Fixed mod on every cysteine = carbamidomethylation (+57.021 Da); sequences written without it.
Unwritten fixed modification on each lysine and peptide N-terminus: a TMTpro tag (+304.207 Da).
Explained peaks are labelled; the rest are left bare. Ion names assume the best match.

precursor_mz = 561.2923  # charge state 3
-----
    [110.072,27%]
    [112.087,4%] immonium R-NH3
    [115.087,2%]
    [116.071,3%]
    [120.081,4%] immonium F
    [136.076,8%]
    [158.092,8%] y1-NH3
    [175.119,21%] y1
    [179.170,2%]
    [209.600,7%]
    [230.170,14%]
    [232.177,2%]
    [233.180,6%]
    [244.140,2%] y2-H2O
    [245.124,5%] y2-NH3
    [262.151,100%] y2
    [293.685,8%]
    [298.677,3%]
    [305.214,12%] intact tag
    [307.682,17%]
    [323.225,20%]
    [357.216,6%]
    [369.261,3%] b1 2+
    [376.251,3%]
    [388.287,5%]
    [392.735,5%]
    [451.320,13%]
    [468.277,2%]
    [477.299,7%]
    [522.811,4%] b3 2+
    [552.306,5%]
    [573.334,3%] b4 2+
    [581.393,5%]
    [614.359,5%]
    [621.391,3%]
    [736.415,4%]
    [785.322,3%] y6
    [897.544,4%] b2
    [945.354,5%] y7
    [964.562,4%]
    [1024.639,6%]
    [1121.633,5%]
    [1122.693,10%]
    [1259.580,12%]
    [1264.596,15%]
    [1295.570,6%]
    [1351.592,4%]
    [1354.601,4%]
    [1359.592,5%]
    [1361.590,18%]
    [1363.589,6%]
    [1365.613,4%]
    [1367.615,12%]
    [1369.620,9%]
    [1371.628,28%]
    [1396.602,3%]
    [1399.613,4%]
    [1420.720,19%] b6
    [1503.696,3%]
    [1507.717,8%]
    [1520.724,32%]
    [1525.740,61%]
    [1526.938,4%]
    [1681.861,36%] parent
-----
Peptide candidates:
* KCFTCDSR (99%)
Modifications: only the fixed ones
Precursor error: -1.3 ppm
Matched intensity: 34%
Bonds covered: 6 of 7
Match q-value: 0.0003
Observed mass: 1680.855 Da

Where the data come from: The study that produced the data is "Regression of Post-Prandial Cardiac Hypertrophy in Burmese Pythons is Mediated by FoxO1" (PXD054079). The biological source of the sample is Python bivittatus. Conditions of this sample: material: heart ventricle tissue; mixed: pooled feeding timepoints (TMT multiplex). Protease for the digest: trypsin. Spectrometer: Q Exactive HF-X. Note that fragments of known charge are reported as if singly charged.